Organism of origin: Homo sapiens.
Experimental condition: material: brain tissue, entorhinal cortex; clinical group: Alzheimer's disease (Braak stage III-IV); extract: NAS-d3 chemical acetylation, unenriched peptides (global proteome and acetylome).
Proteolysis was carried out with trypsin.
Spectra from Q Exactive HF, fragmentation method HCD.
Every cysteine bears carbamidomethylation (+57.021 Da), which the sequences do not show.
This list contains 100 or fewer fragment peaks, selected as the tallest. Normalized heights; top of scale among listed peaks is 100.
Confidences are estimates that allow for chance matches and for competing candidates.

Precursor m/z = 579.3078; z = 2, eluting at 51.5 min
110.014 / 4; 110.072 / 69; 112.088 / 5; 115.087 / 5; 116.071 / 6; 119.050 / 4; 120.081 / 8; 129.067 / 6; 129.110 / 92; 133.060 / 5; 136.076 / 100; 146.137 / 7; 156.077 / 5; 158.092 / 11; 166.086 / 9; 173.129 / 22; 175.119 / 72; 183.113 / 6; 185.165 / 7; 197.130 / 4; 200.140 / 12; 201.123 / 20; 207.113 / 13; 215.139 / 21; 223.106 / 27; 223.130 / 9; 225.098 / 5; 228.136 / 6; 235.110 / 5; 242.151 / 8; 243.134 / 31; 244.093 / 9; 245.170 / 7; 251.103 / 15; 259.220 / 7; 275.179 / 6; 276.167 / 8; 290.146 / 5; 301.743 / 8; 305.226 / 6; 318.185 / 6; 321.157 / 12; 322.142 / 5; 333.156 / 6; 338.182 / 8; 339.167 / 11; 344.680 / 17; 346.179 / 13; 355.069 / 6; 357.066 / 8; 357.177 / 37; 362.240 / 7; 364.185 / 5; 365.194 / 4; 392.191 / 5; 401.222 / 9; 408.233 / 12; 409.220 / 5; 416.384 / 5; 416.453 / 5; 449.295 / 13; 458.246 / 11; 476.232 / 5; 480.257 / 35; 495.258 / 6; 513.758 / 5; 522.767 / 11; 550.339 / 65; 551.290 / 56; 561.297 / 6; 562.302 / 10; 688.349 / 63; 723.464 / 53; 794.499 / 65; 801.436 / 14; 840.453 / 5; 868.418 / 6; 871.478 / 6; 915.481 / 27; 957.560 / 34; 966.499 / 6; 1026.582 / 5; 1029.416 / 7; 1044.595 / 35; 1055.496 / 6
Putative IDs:
  IENLHAAAYR	99%
Share of listed intensity explained: 48% | Backbone bonds with an ion: 9 of 9 | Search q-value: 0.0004 | Organism: Homo sapiens | Precursor neutral mass: 1156.601 Da | Peptide ends: one end was not made by the enzyme | Order taken from the database: none
Labelled peaks: y1 (175.119), y2 (338.182), y3 (409.220), y4 (480.257), y5 (551.290), y6 (688.349), y6^2+ (344.680), y7 (801.436), y7^2+ (401.222), y8 (915.481), y8^2+ (458.246), y9^2+ (522.767), b2 (243.134), b3 (357.177), y1-17 (158.092), y2-17 (321.157), y3-17 (392.191), y9-18^2+ (513.758), b3-18 (339.167), a2 (215.139), internal NL-28 (200.140), internal AY-28 (207.113), internal NL (228.136), internal AY (235.110), internal EN (244.093), internal NLH (365.194), imm(H) (110.072), imm(R-17) (112.088), imm(Y) (136.076)